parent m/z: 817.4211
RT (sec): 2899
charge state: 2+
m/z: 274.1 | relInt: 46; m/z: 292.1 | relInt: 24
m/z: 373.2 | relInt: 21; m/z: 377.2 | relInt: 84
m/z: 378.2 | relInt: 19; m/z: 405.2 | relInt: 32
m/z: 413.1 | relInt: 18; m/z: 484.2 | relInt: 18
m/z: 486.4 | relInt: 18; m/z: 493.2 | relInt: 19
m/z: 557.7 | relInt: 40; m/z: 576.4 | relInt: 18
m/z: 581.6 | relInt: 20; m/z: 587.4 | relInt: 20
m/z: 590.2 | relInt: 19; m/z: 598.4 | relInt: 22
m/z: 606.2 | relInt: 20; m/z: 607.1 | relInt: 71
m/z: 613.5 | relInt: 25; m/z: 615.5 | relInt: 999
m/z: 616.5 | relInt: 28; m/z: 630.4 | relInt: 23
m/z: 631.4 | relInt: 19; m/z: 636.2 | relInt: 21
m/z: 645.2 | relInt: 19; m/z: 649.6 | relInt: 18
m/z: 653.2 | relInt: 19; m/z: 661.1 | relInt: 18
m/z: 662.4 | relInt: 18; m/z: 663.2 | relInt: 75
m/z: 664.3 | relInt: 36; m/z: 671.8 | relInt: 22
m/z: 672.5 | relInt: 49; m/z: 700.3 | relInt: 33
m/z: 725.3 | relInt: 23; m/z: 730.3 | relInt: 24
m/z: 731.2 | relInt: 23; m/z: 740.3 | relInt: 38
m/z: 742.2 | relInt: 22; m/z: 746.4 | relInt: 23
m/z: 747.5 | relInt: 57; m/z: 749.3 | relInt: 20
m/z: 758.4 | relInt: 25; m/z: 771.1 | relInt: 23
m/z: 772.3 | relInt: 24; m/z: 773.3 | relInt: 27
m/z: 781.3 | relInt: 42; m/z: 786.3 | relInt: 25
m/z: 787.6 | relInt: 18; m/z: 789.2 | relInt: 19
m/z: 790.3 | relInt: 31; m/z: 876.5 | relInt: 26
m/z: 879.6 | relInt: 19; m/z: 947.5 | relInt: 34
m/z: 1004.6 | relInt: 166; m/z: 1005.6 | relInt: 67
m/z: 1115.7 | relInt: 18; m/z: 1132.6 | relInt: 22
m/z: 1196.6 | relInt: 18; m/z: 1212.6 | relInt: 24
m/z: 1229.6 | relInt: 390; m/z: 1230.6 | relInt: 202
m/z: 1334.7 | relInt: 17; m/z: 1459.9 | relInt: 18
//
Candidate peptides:
#1 FSGLPQGEAC[+57.0215]TIVVR (confidence 0.90)
#2 FSGLPQGAEC[+57.0215]TIVVR (confidence 0.05)
Modified residues: carbamidomethylation on C10 | Calculated mass: 1632.8294 Da | Matched intensity: 64% | Backbone bonds with an ion: 9 of 14 | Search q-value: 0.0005 | Measured neutral mass: 1632.828 Da | Order taken from the database: F1-G3, E8-A9, V13-R15
Annotated peaks under the best match: 373.2 (y3) | 486.4 (y4) | 587.4 (y5) | 747.5 (y6) | 947.5 (y8) | 1004.6 (y9) | 1132.6 (y10) | 1229.6 (y11) | 615.5 (y11++) | 292.1 (b3) | 405.2 (b4) | 630.4 (b6) | 1212.6 (y11-NH3) | 613.5 (b6-NH3) | 377.2 (a4) | 1005.6 (y9 isotope) | 1230.6 (y11 isotope)

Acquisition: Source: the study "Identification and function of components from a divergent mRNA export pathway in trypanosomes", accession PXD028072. The sample material stems from Trypanosoma cruzi Dm28c. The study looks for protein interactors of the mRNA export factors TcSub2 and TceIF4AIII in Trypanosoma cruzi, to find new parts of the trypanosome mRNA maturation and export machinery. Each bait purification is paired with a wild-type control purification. Recorded for this sample: strain: Dm28c; genotype: wild type. The protease here was trypsin. The experiment used LTQ Orbitrap XL ETD as its mass spectrometer. Fragment masses are of low resolution, good to about 0.5 m/z.